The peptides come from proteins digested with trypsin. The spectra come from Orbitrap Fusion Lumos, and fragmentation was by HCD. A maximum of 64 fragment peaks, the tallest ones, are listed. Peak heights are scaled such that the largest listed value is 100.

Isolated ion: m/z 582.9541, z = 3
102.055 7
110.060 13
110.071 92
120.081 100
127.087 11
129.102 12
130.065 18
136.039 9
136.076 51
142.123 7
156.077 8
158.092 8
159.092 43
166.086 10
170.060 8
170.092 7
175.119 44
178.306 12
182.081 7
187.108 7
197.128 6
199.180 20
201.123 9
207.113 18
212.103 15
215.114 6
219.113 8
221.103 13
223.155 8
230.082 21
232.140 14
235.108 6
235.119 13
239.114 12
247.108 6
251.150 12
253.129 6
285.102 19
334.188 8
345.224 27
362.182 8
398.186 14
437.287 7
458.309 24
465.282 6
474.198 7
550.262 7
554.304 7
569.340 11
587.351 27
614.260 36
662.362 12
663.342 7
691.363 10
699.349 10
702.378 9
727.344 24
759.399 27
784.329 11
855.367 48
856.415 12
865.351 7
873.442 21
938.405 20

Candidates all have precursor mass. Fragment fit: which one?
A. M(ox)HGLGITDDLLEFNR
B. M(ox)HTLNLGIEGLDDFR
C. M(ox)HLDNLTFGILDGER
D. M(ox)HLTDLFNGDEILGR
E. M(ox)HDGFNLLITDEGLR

Choice D, M(ox)HLTDLFNGDEILGR. In terms of matched b and y ions, the counts are 2 for A, 3 for B, 5 for C, 12 for D and 3 for E.

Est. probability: 99%
Matched peaks: 175.119: y1, 232.140: y2, 345.224: y3, 458.309: y4, 587.351: y5, 702.378: y6, 759.399: y7, 873.442: y8, 285.102: b2, 398.186: b3, 614.260: b5, 727.344: b6, 158.092: y1-NH3, 215.114: y2-NH3, 569.340: y5-H2O, 221.103: b2-CH4SO, 334.188: b3-CH4SO, 550.262: b5-CH4SO, 663.342: b6-CH4SO, 699.349: a6, 223.155: internal HL-CO, 251.150: internal HL, 102.055: imm(E), 110.071: imm(H), 120.081: imm(F)